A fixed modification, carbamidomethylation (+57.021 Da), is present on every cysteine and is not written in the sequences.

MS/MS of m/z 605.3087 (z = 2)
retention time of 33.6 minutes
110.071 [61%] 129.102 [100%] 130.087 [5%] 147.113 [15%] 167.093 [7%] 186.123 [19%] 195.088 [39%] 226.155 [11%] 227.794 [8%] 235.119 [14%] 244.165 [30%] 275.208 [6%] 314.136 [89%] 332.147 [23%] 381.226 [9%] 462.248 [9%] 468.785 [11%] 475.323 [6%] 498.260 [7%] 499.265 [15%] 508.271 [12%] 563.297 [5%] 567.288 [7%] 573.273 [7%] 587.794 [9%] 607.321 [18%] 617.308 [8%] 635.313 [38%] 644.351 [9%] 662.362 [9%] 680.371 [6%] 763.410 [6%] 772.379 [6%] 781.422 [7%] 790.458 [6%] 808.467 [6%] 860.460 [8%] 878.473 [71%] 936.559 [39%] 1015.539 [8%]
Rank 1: GHHPTLGEHPK 99%
Chemical formula: C53H80N18O15 | Mass error: -1.8 ppm | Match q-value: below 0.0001
What each peak is:
110.071 [61%](imm. H) 129.102 [100%](y(1)-H2O) 130.087 [5%](y(1)-NH3) 147.113 [15%](y(1)) 167.093 [7%](a(2)) 186.123 [19%](n/a) 195.088 [39%](b(2)) 226.155 [11%](y(2)-H2O) 227.794 [8%](n/a) 235.119 [14%](internal-HP) 244.165 [30%](y(2)) 275.208 [6%](n/a) 314.136 [89%](b(3)-H2O) 332.147 [23%](b(3)) 381.226 [9%](y(3)) 462.248 [9%](n/a) 468.785 [11%](n/a) 475.323 [6%](n/a) 498.260 [7%](n/a) 499.265 [15%](y(9)-H2O++) 508.271 [12%](y(9)++) 563.297 [5%](n/a) 567.288 [7%](y(5)) 573.273 [7%](n/a) 587.794 [9%](n/a) 607.321 [18%](n/a) 617.308 [8%](n/a) 635.313 [38%](internal-PTLGEH) 644.351 [9%](n/a) 662.362 [9%](y(6)-H2O) 680.371 [6%](y(6)) 763.410 [6%](y(7)-H2O) 772.379 [6%](n/a) 781.422 [7%](y(7)) 790.458 [6%](n/a) 808.467 [6%](n/a) 860.460 [8%](y(8)-H2O) 878.473 [71%](y(8)) 936.559 [39%](n/a) 1015.539 [8%](y(9))

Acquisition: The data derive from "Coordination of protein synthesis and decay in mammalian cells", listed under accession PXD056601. Sample from Mus musculus. The study asks how changes in global protein synthesis rates alter protein degradation and dilution rates in mammalian cells. It combines live-cell imaging and modelling with label-free proteomics of mouse fibroblasts (NIH/3T3) and mouse embryonic stem cells (CGR8) treated with cycloheximide or DMSO vehicle. The peptides result from digestion with trypsin. Instrument: Orbitrap Exploris 480; fragmentation: HCD.